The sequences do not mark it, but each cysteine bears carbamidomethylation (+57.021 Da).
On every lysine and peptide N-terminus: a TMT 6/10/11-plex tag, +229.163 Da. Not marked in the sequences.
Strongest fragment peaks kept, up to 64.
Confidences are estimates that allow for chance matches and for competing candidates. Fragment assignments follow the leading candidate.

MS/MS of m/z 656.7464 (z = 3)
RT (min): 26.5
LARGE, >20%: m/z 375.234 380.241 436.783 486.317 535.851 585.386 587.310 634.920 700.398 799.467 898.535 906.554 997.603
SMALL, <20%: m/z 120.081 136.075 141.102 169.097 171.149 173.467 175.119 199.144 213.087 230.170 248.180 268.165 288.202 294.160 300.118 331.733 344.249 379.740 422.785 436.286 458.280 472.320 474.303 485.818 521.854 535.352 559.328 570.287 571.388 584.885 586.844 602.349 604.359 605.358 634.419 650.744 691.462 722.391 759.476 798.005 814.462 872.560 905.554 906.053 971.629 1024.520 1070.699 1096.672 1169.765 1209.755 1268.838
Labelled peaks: {"175.119": "y1 +R", "288.202": "y2 +I", "375.234": "y3 +S", "587.310": "y5 +PD", "294.160": "y5++", "700.398": "y6 +L", "799.467": "y7 +V", "898.535": "y8 +V", "997.603": "y9 +V", "1096.672": "y10 +V", "1209.755": "y11 +I", "759.476": "b3 +KGD", "380.241": "b3++", "872.560": "b4 +I", "436.783": "b4++", "971.629": "b5 +V", "486.317": "b5++", "1070.699": "b6 +V", "535.851": "b6++", "1169.765": "b7 +V", "585.386": "b7++", "1268.838": "b8 +V", "634.920": "b8++", "691.462": "b9++ +L", "570.287": "y5-NH3", "650.744": "prec-H2O+++", "171.149": "int VV-CO", "199.144": "int VV", "213.087": "int PD", "300.118": "int PDS", "230.170": "tag ion"}
Hits:
- KGDIVVVVLPDSIR (99%)
Modified residues: only the fixed ones; Molecular formula: C84[13C]8H160N20[15N]2O24; Calculated mass: 1967.2185 Da; Precursor error: -0.6 ppm; Matched intensity: 77%; Cleavages seen: 10 of 13; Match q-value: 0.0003; Observed mass: 1967.217 Da

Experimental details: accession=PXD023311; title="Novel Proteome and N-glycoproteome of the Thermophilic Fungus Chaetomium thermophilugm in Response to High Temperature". The sample derives from Thermochaetoides thermophila. Peptides were generated by digestion with trypsin. Instrument: Q Exactive Plus; fragmentation: HCD.